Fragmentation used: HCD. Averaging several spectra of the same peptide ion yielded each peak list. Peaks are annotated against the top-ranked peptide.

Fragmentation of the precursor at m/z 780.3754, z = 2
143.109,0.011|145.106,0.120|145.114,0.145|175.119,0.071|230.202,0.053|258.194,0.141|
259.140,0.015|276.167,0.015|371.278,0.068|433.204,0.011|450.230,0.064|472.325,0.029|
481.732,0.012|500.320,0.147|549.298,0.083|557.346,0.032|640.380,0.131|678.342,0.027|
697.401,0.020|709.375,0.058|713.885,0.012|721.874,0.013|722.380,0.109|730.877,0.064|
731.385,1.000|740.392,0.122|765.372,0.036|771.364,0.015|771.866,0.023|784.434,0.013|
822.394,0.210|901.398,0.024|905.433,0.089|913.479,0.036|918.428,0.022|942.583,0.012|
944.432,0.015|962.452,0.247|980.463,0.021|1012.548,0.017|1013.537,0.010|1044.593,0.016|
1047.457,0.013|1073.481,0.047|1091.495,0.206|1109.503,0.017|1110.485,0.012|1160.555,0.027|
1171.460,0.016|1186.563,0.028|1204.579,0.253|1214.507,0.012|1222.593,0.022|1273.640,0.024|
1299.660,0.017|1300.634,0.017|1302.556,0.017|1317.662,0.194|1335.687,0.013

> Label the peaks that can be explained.
y1 +R = 175.12; y2 +T = 276.17; y4 +SS = 450.23; y5 +V = 549.30; y6 +E = 678.34; y7 +S = 765.37; y8 +G = 822.39; y12 = 1302.56; b1 +(+144.10)-L = 258.19; b2 +L = 371.28; b3 +E = 500.32; b4 +G = 557.35; y2-NH3 = 259.14; y4-NH3 = 433.20; y9-H3PO4 = 905.43; y10-H3PO4 = 962.45; y10-H3PO4(2+) = 481.73; y11-H3PO4 = 1091.50; y11-H2O = 1171.46; y12-H3PO4 = 1204.58; b5-H3PO4 = 640.38; b6-H3PO4 = 697.40; b7-H3PO4 = 784.43; b8-H3PO4 = 913.48; b9-H3PO4 = 1012.55; a3 = 472.33; p-H3PO4(2+) = 731.39; p-H2O(2+) = 771.36; p-NH3(2+) = 771.87; tag ion = 145.11; b9-H3PO4+i = 1013.54

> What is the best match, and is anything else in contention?
(+144.10)-LLEGT(+79.97)GSEVSSTR (almost certain, 99%)